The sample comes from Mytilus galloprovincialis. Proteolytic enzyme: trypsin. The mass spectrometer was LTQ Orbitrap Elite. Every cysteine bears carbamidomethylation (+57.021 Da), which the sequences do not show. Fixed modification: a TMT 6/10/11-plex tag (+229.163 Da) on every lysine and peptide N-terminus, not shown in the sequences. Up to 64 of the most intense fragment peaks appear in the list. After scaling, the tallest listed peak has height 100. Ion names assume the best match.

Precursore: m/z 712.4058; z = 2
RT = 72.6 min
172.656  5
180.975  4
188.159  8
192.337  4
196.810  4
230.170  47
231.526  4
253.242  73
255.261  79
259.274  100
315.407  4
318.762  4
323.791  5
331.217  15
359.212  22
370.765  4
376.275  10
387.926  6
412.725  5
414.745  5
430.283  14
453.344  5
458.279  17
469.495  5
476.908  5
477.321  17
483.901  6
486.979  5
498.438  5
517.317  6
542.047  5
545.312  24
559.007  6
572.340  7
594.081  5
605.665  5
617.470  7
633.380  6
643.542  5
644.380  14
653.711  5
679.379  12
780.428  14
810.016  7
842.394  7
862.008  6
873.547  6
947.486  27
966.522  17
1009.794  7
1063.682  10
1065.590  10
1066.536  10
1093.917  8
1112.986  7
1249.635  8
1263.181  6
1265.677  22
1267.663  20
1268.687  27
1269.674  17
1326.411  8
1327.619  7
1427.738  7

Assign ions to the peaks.
* 376.275 = y1 +K
* 477.321 = y2 +T
* 679.379 = y4 +SN[Deamidated]
* 780.428 = y5 +T
* 966.522 = y7 +SV
* 1065.590 = y8 +V
* 359.212 = b1 +E
* 458.279 = b2 +V
* 545.312 = b3 +S
* 644.380 = b4 +V
* 947.486 = b7 +TSN[Deamidated]
* 331.217 = a1
* 430.283 = a2
* 517.317 = a3
* 230.170 = whole tag

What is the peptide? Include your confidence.
EVSVTSN[Deamidated]TK
P(correct): 98%
Other candidates: none

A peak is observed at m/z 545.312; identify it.
The peak at m/z 545.312 comes from b3, that is, the first 3 residues (EVS), charge 1+.

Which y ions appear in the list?
y1, y2, y4, y5, y7 and y8.

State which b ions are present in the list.
b1, b2, b3, b4 and b7.

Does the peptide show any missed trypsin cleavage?
None present.